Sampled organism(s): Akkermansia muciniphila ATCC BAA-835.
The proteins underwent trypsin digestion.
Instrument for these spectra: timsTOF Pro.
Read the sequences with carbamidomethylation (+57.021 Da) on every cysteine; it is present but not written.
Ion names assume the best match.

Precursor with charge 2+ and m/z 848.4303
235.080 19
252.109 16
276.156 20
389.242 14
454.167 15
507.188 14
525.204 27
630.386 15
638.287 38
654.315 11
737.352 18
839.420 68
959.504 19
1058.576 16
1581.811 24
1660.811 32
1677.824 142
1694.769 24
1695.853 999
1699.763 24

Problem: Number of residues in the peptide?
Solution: 15 residues long.

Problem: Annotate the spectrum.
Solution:
- b2-NH3, 235.080
- b2, 252.109
- y2, 276.156
- y3, 389.242
- b4, 454.167
- b5-H2O, 507.188
- b5, 525.204
- y5, 630.386
- b6, 638.287
- b12^2, 654.315
- b7, 737.352
- precursor-H2O^2, 839.420
- y8, 959.504
- y9, 1058.576
- y14, 1581.811
- precursor, 1695.853

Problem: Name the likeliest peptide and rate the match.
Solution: NHDSAIVDDVQILEK
Reliability: 99%
Competing matches: n/a

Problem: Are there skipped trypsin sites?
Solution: Missed sites: 0.

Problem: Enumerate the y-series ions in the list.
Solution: y2, y3, y5, y8, y9 and y14.